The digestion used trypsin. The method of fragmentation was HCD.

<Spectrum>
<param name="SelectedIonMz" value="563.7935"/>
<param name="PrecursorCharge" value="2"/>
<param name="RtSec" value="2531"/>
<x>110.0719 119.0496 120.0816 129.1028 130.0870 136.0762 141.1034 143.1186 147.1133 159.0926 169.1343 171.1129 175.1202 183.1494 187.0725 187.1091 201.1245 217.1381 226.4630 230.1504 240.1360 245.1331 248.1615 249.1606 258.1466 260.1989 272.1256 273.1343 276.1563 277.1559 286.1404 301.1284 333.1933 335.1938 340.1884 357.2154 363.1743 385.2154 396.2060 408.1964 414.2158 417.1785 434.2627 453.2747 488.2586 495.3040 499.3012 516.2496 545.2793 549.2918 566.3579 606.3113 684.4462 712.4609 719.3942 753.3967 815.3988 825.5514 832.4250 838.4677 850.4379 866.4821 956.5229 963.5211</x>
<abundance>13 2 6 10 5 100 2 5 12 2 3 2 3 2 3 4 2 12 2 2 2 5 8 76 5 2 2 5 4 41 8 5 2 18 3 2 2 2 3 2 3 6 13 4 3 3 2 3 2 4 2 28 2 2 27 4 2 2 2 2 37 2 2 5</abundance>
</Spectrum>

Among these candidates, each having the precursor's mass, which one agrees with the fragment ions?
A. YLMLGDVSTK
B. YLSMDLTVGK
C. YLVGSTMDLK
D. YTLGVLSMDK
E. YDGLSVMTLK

A, namely YLMLGDVSTK. Number of matched b and y ions: 11 for A, 4 for B, 5 for C, 2 for D and 3 for E.

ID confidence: almost certain
Interpreted peaks:
mz,ion
129.1028,y1-H2O
130.0870,y1-NH3
136.0762,imm. Y
143.1186,internal-LG-CO
147.1133,y1
171.1129,internal-LG
187.1091,internal-VS
217.1381,internal-LM-CO
230.1504,y2-H2O
245.1331,internal-LM
248.1615,y2
249.1606,a2
272.1256,internal-GDV
277.1559,b2
286.1404,internal-LGD
335.1938,y3
408.1964,b3
417.1785,internal-MLGD
434.2627,y4
549.2918,y5
606.3113,y6
719.3942,y7
832.4250,y8-H2O
850.4379,y8
963.5211,y9
Likely co-fragmented peptide: HYLPIEIIK, 2+, precursor 563.34. Ions: y2 260.1989, b2 301.1284, b3 414.2158, y6 712.4609, b6 753.3967, y7 825.5514, b7 866.4821